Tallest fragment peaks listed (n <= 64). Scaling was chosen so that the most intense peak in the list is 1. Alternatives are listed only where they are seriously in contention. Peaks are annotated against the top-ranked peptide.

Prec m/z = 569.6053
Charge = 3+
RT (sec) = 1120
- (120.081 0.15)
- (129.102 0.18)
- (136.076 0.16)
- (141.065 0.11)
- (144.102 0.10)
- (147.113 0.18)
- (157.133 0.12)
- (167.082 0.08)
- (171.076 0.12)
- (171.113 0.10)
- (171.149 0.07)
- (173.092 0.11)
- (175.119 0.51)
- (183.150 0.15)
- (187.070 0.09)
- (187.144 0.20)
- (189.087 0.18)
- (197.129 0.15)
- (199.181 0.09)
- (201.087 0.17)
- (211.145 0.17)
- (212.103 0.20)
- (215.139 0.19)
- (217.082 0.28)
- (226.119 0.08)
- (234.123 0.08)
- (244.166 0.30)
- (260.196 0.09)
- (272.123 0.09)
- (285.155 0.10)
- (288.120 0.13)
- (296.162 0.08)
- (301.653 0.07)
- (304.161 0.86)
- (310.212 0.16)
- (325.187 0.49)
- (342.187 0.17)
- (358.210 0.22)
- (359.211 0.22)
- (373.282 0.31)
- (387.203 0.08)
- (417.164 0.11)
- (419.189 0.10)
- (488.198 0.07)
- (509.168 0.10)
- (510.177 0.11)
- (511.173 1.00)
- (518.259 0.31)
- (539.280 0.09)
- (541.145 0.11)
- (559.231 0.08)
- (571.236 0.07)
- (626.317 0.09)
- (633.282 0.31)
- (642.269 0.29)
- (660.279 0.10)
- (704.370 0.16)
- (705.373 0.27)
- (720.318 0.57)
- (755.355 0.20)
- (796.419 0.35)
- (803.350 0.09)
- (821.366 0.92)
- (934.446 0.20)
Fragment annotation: int AT at 173.092, y1 at 175.119, int DA at 187.070, int TL-CO at 187.144, a2 at 189.087, int TL-H2O at 197.129, int AE at 201.087, int TL at 215.139, b2 at 217.082, int AEA at 272.123, b3 at 288.120, y2 at 304.161, b4 at 417.164, y3 at 419.189, b5 at 488.198, y4 at 518.259, b6 at 559.231, y5 at 633.282, b7-H2O at 642.269, b7 at 660.279, y6 at 720.318, b8-H2O at 755.355, y7-H2O at 803.350, y7 at 821.366, y8 at 934.446
Leading candidate: TDAEAATLITSDVDER, 99%
Calculated monoisotopic mass: 1705.8006 Da
Error: -3.8 ppm
Backbone bonds with an ion: 14 of 15
Measured neutral mass: 1705.794 Da
Order not fixed by the main ion series: T1-D2

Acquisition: Protein cleavage by trypsin. Spectra were recorded on Q Exactive HF using HCD fragmentation.